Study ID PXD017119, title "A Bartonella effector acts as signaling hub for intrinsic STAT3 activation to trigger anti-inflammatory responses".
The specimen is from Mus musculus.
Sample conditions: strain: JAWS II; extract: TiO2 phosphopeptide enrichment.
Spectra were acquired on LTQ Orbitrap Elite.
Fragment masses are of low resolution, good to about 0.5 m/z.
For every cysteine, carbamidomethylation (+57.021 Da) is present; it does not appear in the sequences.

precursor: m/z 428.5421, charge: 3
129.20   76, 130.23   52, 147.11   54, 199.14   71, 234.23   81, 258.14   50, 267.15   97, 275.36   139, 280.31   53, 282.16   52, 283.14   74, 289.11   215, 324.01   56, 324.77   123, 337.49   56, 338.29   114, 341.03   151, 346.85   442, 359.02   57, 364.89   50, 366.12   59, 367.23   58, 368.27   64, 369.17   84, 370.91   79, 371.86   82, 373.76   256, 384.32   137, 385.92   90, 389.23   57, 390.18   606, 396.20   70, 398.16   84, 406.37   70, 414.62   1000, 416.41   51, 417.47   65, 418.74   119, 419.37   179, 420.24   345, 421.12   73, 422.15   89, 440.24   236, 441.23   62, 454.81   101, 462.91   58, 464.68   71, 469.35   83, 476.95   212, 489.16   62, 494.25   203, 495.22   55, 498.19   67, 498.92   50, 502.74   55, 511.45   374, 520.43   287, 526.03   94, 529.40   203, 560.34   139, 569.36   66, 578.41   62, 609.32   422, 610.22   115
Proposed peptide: RTS[+79.9663]IHDFLSK
Assignment confidence: 90%
Also possible: RT[+79.9663]SIHDFLSK [5%]
Too few site-determining ions to place the modification firmly.
Modifications: phosphorylation on S3
Elemental formula: C53H87N16O19P
Monoisotopic mass: 1282.6071 Da
Explained intensity: 39%
Protein match: Girdin (Ccdc88a, Q5SNZ0)
Position in protein: 1820-1829
Taxon: Mus musculus
Measured neutral mass: 1282.604 Da
Order not fixed by the main ion series: R1-T2, S3-I4
Fragment annotation for the first candidate: y1 = 147.11, y2 = 234.23, y4 = 494.25, y5 = 609.32, y6²⁺ = 373.76, b2 = 258.14, b5²⁺ = 338.29, b7²⁺ = 469.35, b8²⁺ = 526.03, b4-H3PO4 = 440.24, b5-H3PO4²⁺ = 289.11, b6-H3PO4²⁺ = 346.85, b7-H3PO4²⁺ = 420.24, b8-H3PO4²⁺ = 476.95, b9-H3PO4²⁺ = 520.43, b9-H2O²⁺ = 560.34, b4-H3PO4 M+1 = 441.23, y4 M+1 = 495.22, y5 M+1 = 610.22